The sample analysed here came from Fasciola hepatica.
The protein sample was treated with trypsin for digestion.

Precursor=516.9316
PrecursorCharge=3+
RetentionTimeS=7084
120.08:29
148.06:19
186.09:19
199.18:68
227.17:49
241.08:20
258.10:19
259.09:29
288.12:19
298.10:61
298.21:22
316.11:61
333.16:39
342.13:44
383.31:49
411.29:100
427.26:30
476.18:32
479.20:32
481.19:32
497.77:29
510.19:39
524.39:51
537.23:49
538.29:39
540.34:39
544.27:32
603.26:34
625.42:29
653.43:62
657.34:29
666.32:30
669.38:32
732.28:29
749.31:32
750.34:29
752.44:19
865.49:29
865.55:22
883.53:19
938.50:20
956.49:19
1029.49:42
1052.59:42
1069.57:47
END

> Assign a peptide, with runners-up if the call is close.
- LLLAIEETEGFGQE | firm

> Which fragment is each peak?
120.08 → immonium F
148.06 → y1
199.18 → a2
227.17 → b2
258.10 → y2-18
259.09 → y2-17
298.21 → LLA internal
316.11 → y3-17
411.29 → b4
427.26 → LAIE internal
537.23 → y5
653.43 → b6
749.31 → y7-18
865.49 → b8-18
1069.57 → b10

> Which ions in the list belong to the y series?
y1 and y5.

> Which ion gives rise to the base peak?
m/z 411.29 is labelled b4, which refers to the first 4 residues (LLLA), charge 1+.

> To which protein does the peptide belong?
HECT-type E3 ubiquitin transferase (D915_007476, A0A4E0RLY9), residues 411 to 424.

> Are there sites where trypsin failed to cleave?
No site was missed.